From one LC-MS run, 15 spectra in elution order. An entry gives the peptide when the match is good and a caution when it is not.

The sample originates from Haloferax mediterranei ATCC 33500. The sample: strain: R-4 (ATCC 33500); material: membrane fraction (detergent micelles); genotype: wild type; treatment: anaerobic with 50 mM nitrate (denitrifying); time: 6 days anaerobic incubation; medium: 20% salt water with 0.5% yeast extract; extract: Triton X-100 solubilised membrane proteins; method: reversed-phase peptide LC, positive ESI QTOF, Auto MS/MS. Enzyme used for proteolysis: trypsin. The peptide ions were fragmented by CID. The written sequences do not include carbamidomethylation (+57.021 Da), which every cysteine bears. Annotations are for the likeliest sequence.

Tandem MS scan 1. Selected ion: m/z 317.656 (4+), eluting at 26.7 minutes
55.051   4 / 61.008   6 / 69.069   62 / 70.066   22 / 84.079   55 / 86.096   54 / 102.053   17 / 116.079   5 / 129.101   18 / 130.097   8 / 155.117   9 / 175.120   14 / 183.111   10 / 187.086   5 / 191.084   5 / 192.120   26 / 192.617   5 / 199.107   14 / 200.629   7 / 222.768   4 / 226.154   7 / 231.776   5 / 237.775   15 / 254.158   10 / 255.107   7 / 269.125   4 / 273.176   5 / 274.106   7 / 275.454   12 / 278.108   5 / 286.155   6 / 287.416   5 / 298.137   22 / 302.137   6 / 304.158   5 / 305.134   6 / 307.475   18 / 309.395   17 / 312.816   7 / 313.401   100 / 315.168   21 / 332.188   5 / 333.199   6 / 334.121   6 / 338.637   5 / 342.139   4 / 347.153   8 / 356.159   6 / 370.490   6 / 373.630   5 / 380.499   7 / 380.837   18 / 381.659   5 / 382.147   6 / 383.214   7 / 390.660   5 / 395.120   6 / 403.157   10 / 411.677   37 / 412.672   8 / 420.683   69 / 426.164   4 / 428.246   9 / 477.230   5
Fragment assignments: nothing assigned
Plausible peptides: none found
Precursor neutral mass: 1266.595 Da

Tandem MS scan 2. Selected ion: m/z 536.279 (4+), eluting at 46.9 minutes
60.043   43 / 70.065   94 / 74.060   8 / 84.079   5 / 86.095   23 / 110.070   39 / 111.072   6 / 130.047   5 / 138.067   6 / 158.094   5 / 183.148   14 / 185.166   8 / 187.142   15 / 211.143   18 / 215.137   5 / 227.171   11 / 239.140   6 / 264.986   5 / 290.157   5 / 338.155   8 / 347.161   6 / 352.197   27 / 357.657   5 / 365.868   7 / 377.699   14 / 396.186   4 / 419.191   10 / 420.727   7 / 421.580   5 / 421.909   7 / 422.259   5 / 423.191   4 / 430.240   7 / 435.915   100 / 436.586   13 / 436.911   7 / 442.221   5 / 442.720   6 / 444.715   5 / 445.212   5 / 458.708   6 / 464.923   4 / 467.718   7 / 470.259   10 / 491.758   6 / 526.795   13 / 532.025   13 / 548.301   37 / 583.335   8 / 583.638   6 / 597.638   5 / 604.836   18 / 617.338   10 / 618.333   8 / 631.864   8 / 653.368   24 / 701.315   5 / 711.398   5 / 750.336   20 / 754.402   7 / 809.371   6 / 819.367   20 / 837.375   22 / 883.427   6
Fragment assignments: 617.338: y5 | 754.402: y6 +H | 377.699: y6^2 | 883.427: y7 +E | 442.221: y7^2 | 491.758: y8^2 +V | 548.301: y9^2 +I | 365.868: y9^3 | 604.836: y10^2 +I | 653.368: y11^2 +P | 435.915: y11^3 | 464.923: y12^3 +S | 597.638: y16^3 | 215.137: b2 +TL | 352.197: b3 +H | 347.161: b6^2 +PED | 750.336: b7 +G | 837.375: b8 +S | 419.191: b8^2 | 467.718: b9^2 +P | 158.094: y1-NH3 | 338.155: b6-H2O^2 | 819.367: b8-H2O | 458.708: b9-H2O^2 | 74.060: a1 | 187.142: a2 | 532.025: precursor-NH3^4 | 183.148: int. PI-CO | 211.143: int. PI | 60.043: S immonium | 70.065: P immonium | 86.095: L/I immonium | 110.070: H immonium
Plausible peptides:
- TLHPEDGSPIIVEHGDK[Carbamyl]VR (probable, 85%)
- another sequence or form (outside chance, 15%)
PTMs: carbamylation on K17
Explained intensity: 76%
Source protein: Membrane protein (aniA, I3R6M2)
Precursor neutral mass: 2141.087 Da
Residues the ladder does not order: T1-L2, P4-D6, G15-R19

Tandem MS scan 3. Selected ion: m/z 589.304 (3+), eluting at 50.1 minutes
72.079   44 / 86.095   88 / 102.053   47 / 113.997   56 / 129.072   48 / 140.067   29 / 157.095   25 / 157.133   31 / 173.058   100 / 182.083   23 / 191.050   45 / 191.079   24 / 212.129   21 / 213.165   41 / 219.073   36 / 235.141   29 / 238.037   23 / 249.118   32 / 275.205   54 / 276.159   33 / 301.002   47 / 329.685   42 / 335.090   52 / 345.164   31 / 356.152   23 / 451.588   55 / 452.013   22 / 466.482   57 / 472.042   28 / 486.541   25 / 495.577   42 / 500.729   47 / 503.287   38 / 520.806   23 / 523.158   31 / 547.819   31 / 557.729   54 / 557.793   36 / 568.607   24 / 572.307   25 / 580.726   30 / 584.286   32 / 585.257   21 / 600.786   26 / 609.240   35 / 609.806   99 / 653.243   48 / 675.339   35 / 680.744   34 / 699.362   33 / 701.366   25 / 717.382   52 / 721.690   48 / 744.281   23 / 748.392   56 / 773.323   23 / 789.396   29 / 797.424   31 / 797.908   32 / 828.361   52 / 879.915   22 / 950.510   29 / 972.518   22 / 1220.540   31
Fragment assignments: nothing assigned
Plausible peptides: unassigned
Precursor neutral mass: 1764.890 Da

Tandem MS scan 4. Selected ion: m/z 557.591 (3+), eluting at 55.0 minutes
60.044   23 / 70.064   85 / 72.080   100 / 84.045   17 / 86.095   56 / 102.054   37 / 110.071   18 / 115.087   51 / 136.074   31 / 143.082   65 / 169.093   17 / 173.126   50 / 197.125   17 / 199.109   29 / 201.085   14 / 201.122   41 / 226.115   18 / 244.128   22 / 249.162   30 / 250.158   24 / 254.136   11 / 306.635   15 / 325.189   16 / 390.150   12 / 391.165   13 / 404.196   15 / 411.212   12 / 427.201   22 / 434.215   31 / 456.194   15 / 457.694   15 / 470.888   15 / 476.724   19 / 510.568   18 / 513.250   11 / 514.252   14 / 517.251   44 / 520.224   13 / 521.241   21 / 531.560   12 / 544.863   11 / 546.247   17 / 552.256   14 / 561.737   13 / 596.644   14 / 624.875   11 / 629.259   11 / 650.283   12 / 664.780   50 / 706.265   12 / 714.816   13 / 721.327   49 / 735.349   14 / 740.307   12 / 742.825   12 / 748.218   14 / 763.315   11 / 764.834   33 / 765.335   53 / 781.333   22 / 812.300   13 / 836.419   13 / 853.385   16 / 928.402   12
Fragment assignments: 517.251: y4 | 629.259: y10^2 | 664.780: y11^2 +A | 764.834: y13^2 +TV | 143.082: b2 +AA | 244.128: b3 +T | 781.333: b8 | 928.402: b9 +F | 226.115: b3-H2O | 325.189: b4-H2O | 763.315: b8-H2O | 115.087: a2 | 70.064: P immonium | 72.080: V immonium | 84.045: E-H2O immonium | 102.054: E immonium | 765.335: y13^2 13C
Plausible peptides:
- AATVAETDFPEPMNR, carrying a sodium ion in place of a proton (+21.982 Da) at an undetermined site (probable, 90%)
Source protein: (2Fe-2S)-binding protein (fdx, I3R5R2)
Precursor neutral mass: 1669.751 Da

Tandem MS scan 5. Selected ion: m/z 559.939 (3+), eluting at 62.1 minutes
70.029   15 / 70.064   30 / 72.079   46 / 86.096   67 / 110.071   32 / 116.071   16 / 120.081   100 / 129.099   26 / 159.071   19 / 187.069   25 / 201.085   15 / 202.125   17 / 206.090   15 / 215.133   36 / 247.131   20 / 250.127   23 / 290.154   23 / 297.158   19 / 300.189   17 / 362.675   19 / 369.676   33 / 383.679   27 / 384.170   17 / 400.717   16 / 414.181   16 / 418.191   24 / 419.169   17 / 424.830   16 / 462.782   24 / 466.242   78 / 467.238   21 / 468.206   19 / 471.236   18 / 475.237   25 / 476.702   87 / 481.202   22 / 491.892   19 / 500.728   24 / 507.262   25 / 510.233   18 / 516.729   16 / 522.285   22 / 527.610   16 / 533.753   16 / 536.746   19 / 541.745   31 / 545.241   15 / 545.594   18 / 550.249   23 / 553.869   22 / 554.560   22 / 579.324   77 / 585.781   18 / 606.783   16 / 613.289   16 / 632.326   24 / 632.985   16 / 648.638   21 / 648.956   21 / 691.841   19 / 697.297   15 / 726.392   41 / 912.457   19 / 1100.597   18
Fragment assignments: nothing assigned
Plausible peptides: unassigned
Precursor neutral mass: 1676.795 Da

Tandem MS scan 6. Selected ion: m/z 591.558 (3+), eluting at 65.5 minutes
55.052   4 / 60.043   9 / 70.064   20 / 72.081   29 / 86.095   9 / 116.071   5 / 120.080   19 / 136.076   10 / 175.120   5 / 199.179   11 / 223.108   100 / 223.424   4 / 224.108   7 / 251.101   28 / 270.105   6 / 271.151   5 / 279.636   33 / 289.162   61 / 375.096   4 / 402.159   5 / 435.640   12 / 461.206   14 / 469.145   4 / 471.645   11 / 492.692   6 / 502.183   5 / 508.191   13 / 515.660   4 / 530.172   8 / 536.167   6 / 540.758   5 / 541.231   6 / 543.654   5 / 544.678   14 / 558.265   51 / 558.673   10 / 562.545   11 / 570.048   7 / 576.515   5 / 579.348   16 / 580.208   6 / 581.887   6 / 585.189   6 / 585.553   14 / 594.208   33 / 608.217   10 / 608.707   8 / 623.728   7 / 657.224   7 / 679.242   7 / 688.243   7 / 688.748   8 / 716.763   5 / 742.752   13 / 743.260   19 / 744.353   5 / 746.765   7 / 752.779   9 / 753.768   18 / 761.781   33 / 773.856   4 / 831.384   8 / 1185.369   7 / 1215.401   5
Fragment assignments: 175.120: y1 +R | 289.162: y2 +N | 461.206: y4 +GD | 558.265: y5 +P | 279.636: y5^2 | 744.353: y7 +SV | 831.384: y8 +S | 492.692: y9^2 +D[Cation:Ca] | 623.728: y11^2 +MM | 688.243: y12^2 +E | 761.781: y13^2 +F | 508.191: y13^3 | 562.545: y14^3 +Y | 251.101: b2 +SY | 1215.401: b10 | 271.151: y2-H2O | 541.231: y5-NH3 | 679.242: y12-H2O^2 | 752.779: y13-H2O^2 | 223.108: a2 | 585.553: precursor-H2O^3 | 70.064: P immonium | 72.081: V immonium | 120.080: F immonium | 136.076: Y immonium | 688.748: y12^2 13C
Plausible peptides:
- SYFEMMDSSVPGDNR + a calcium ion in place of two protons (+37.947 Da) (site open) (probable, 90%)
Source protein: PHA granule-associated protein PhaP (phaP, I3R9Z2)
Precursor neutral mass: 1771.652 Da

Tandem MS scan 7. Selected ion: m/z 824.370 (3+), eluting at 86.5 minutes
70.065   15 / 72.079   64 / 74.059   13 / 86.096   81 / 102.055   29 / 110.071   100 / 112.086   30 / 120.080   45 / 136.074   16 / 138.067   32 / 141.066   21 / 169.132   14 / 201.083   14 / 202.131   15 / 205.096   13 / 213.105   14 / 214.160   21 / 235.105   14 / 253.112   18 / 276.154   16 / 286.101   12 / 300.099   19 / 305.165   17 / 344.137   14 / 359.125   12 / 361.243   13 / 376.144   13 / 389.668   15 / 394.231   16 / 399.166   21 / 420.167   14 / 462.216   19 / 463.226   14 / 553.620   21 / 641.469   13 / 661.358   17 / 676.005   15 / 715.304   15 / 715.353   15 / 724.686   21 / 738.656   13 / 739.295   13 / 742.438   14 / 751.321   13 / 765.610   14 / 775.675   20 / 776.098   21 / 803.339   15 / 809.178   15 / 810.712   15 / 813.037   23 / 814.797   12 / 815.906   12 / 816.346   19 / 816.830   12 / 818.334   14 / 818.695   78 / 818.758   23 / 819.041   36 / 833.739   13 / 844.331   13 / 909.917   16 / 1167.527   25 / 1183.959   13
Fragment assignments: nothing assigned
Plausible peptides: not identified
Precursor neutral mass: 2470.088 Da

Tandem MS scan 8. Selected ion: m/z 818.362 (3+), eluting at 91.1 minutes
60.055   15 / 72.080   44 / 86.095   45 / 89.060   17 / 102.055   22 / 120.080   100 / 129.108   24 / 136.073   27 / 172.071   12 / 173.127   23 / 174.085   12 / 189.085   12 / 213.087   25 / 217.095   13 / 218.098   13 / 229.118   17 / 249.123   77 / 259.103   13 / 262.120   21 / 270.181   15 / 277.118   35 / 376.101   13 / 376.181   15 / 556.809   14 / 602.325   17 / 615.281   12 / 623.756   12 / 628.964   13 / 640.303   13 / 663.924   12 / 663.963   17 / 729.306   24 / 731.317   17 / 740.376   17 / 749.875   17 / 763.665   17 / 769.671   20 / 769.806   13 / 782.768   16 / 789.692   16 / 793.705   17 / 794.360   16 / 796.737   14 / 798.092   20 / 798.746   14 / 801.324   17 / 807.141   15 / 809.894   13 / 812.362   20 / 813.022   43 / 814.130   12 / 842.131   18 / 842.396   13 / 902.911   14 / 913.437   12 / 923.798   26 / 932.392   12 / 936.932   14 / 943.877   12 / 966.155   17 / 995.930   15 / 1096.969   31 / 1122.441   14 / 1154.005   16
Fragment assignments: nothing assigned
Plausible peptides: no peptide assigned
Precursor neutral mass: 2452.064 Da

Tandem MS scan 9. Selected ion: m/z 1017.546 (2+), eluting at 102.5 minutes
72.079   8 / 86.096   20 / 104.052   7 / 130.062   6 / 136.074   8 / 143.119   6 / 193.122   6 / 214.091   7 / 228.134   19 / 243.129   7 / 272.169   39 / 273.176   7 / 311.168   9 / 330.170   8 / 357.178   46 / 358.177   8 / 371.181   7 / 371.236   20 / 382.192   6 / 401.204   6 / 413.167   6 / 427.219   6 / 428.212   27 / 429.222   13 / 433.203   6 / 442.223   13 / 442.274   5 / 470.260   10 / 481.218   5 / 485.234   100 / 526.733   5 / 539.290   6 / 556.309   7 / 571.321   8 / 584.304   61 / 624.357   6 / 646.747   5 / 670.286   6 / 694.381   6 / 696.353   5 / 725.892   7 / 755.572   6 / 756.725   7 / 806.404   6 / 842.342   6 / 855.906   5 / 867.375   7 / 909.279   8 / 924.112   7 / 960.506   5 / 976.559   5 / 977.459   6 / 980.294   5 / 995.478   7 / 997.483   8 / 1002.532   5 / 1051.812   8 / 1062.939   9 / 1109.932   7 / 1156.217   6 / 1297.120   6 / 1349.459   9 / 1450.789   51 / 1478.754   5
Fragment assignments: 272.169: y2 +PR | 371.236: y3 +V | 442.274: y4 +A | 571.321: y5 +E | 1450.789: y13 | 725.892: y13^2 | 228.134: b2 +[Carbamyl]-AL | 357.178: b3 +E | 428.212: b4 +A | 485.234: b5 +G | 584.304: b6 +V | 556.309: a6 | 696.353: int. PVEEIQ | 72.079: V immonium | 86.096: L/I immonium
Plausible peptides:
- [Carbamyl]-ALEAGVPVEEIQAIEAVPR (probable, 90%)
PTMs: carbamylation on the N-terminus
Explained intensity: 56%
Source protein: A-type ATP synthase subunit A (atpA, I3R1D1)
Precursor neutral mass: 2033.077 Da
Residues the ladder does not order: A1-L2, P7-I14, P18-R19

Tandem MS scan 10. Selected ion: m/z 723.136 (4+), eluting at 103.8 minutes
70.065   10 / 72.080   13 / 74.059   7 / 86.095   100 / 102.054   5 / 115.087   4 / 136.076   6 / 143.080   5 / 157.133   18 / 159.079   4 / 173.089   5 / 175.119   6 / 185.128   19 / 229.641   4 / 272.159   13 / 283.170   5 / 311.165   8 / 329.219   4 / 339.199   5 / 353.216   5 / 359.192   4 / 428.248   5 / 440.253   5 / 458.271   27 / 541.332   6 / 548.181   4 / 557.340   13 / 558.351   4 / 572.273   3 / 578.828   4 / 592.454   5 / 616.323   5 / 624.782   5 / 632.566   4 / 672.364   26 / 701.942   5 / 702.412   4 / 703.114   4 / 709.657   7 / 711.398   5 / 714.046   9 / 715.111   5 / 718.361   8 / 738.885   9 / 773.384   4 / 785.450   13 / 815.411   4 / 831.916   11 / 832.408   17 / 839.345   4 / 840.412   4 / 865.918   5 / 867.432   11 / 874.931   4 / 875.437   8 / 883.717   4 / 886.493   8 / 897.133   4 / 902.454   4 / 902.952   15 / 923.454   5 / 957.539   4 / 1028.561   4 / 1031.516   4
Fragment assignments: 175.119: y1 +R | 458.271: y4 +PVS | 229.641: y4^2 | 557.340: y5 +V | 672.364: y6 +D | 785.450: y7 +I | 886.493: y8 +T | 957.539: y9 +A | 1028.561: y10 +A | 831.916: y16^2 | 867.432: y17^2 +A | 902.952: y18^2 +A | 1031.516: y21^2 +SGL | 185.128: b2 +LA | 272.159: b3 +S | 428.248: b5 +VG | 541.332: b6 +I | 440.253: y4-H2O | 353.216: b4-H2O | 711.398: b8-H2O | 157.133: a2 | 115.087: int. AA-CO | 143.080: int. AA | 359.192: int. GITS | 70.065: P immonium | 72.080: V immonium | 74.059: T immonium | 86.095: L/I immonium | 102.054: E immonium
Plausible peptides:
- LASVGITSVSGLAAADPSEIAATIDVPVSR, carrying a sodium ion in place of a proton (+21.982 Da) at an undetermined site (probable, 90%)
Source protein: Poly(3-hydroxyalkanoate) polymerase subunit PhaC (phaC, I3R9Z4)
Precursor neutral mass: 2888.515 Da

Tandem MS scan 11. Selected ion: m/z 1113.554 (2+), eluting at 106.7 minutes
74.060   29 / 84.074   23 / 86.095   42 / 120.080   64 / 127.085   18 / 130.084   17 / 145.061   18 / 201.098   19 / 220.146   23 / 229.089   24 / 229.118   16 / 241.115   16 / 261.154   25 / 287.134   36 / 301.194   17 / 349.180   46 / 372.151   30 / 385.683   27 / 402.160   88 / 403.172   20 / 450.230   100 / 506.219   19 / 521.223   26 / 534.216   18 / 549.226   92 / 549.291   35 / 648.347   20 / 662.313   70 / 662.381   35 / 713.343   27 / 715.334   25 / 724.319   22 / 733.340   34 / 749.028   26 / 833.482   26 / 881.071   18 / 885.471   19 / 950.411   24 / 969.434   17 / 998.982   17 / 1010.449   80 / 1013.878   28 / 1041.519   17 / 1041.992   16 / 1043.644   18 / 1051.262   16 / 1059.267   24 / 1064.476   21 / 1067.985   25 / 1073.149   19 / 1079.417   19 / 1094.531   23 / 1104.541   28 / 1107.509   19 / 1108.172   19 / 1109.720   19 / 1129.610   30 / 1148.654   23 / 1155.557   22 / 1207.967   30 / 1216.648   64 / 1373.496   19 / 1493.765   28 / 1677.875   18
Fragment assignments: 349.180: y3 +SSR | 450.230: y4 +T | 549.291: y5 +V | 662.381: y6 +L | 1129.610: y10 | 1216.648: y11 +S | 1493.765: y13 +NY | 1677.875: y15 +LA | 1041.519: y19^2 | 145.061: b1 +[Carbamyl]-T | 287.134: b3 +AA | 402.160: b4 +D | 549.226: b5 +F | 662.313: b6 +L | 733.340: b7 +A | 1010.449: b9 +NY | 715.334: b7-H2O | 1104.541: precursor-H2O^2 | 74.060: T immonium | 86.095: L/I immonium | 120.080: F immonium
Plausible peptides:
- [Carbamyl]-TAADFLANYSPEQILVTSSR (probable, 90%)
PTMs: carbamylation on the N-terminus
Explained intensity: 52%
Source protein: Small ribosomal subunit protein uS2 (rps2P, I3R899)
Precursor neutral mass: 2225.093 Da
Residues the ladder does not order: N8-Y9, P11-I14, S18-R20

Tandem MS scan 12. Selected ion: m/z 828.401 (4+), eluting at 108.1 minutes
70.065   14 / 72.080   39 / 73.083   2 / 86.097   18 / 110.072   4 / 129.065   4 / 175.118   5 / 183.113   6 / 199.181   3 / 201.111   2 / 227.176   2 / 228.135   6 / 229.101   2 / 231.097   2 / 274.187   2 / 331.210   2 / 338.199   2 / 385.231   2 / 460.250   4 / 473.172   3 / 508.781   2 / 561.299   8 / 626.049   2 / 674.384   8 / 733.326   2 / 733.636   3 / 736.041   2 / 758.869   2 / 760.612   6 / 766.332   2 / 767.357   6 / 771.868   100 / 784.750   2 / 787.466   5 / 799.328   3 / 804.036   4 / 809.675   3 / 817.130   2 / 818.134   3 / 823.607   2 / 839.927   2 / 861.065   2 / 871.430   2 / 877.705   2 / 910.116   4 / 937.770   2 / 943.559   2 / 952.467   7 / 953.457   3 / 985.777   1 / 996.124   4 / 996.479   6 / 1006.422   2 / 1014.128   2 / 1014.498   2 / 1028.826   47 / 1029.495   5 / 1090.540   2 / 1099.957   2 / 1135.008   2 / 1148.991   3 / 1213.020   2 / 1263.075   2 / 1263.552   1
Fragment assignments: 175.118: y1 +R | 274.187: y2 +V | 331.210: y3 +G | 460.250: y4 +E | 561.299: y5 +T | 674.384: y6 +I | 787.466: y7 +L | 943.559: y9 +GV | 952.467: y25^3 | 996.124: y26^3 +M | 129.065: b2 +AG | 228.135: b3 +V | 1213.020: b22^2 | 385.231: y7-H2O^2 | 70.065: P immonium | 72.080: V immonium | 86.097: L/I immonium | 110.072: H immonium | 73.083: V immonium 13C
Plausible peptides:
- AGVPMEDMEFIQFHPTTLPSTGVLITEGVR and a calcium ion in place of two protons (+37.947 Da), position not fixed by the fragments (uncertain, 40%)
- another sequence or form (uncertain, 60%)
Precursor neutral mass: 3309.575 Da

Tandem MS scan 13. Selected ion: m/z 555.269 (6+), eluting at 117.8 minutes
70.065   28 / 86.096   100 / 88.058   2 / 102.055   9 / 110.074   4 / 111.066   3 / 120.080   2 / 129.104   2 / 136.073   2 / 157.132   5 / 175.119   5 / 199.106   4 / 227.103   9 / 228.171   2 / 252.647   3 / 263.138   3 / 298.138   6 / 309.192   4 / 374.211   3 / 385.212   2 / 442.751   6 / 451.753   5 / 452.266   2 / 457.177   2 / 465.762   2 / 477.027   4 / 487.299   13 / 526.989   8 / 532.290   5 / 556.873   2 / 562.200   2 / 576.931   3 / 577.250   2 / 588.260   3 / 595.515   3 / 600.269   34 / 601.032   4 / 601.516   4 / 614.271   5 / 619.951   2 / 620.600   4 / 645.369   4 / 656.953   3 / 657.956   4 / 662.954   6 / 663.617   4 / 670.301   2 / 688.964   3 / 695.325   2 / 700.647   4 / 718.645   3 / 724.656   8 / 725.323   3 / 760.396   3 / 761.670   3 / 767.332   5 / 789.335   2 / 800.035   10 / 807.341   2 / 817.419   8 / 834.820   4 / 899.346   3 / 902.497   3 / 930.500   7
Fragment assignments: 175.119: y1 +R | 374.211: y3 +QA | 487.299: y4 +L | 576.931: y14^3 | 619.951: y15^3 +E | 662.954: y16^3 +E | 700.647: y17^3 +L | 767.332: y19^3 +EA | 385.212: b3 +IRD | 532.290: b4 +F | 645.369: b5 +L | 760.396: b6 +D | 817.419: b7 +G | 930.500: b8 +L | 465.762: b8^2 | 199.106: int. PE-CO | 227.103: int. PE | 298.138: int. PEA | 70.065: P immonium | 86.096: L/I immonium | 102.055: E immonium | 110.074: H immonium | 120.080: F immonium | 136.073: Y immonium
Plausible peptides:
- IRDFLDGLPEALEEYHDMITSNEILQAR + a calcium ion in place of two protons (+37.947 Da) (site open) (probable, 90%)
Source protein: NADH dehydrogenase, subunit CD (Ubiquinone) (nuoCD, I3R386)
Precursor neutral mass: 3325.570 Da

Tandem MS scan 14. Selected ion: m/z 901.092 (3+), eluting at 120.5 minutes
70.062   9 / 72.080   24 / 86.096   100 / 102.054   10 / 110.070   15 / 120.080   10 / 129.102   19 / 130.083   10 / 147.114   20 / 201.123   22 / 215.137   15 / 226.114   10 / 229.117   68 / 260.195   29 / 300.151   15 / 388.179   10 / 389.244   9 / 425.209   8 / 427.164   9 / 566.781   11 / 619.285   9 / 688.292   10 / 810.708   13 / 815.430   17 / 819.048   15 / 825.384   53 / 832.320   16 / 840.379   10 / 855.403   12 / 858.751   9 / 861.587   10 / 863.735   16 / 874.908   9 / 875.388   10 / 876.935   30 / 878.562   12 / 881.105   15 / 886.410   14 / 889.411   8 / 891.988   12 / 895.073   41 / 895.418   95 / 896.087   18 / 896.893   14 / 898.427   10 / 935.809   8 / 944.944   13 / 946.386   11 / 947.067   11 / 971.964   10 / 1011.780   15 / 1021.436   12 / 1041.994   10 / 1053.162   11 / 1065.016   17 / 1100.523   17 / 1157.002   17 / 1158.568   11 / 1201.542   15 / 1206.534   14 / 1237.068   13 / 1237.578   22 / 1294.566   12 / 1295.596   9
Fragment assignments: 147.114: y1 +K | 260.195: y2 +L | 389.244: y3 +E | 619.285: y5 +DD | 898.427: y15^2 | 971.964: y16^2 +F | 1065.016: y18^2 +GE | 1100.523: y19^2 +A | 1201.542: y21^2 +SD | 1237.068: y22^2 +A | 1294.566: y23^2 +D | 229.117: b2 +LD | 300.151: b3 +A | 1041.994: b19^2 | 1157.002: b21^2 +DD | 129.102: y1-H2O | 130.083: y1-NH3 | 889.411: y15-H2O^2 | 201.123: a2 | 895.073: precursor-H2O^3 | 895.418: precursor-NH3^3 | 215.137: int. IT | 86.096: L/I immonium | 102.054: E immonium | 120.080: F immonium | 1237.578: y22^2 13C
Plausible peptides:
- LDASDAGEFLITLGEQLRDDDELK plus a calcium ion in place of two protons (+37.947 Da), site not determined (uncertain, 40%)
- another sequence or form (uncertain, 60%)
Precursor neutral mass: 2700.254 Da

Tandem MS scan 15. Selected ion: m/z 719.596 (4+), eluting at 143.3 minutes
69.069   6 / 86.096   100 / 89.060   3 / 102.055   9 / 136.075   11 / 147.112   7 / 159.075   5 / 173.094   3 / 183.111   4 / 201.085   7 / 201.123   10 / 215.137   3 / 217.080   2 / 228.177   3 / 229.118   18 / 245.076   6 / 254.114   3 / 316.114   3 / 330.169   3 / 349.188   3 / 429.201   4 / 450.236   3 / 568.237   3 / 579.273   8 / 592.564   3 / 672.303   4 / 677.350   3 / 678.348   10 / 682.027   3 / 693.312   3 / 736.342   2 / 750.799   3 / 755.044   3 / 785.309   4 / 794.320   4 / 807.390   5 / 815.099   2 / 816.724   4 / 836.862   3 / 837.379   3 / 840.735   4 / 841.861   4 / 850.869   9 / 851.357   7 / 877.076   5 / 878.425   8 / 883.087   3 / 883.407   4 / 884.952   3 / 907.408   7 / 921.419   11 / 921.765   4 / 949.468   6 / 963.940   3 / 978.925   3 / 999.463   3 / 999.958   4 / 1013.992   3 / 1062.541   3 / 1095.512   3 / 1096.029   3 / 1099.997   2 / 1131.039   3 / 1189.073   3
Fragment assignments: 147.112: y1 +K | 349.188: y3 +AM | 450.236: y4 +T | 579.273: y5 +E | 678.348: y6 +V | 807.390: y7 +E | 878.425: y8 +A | 949.468: y9 +A | 1062.541: y10 +L | 884.952: y16^2 | 1013.992: y18^2 +EE | 1095.512: y19^2 +Y | 1131.039: y20^2 +A | 229.118: b2 +ID | 429.201: b4 +EA | 201.123: a2 | 330.169: a3 | 201.085: int. EA | 217.080: int. DE-CO | 245.076: int. DE | 316.114: int. DEA | 86.096: L/I immonium | 102.055: E immonium | 136.075: Y immonium
Plausible peptides:
- IDEAADAYEELLESIILAAEVETAMK, carrying a calcium ion in place of two protons (+37.947 Da) at an undetermined site (probable, 90%)
Source protein: A-type ATP synthase subunit D (atpD, I3R1D4)
Precursor neutral mass: 2874.355 Da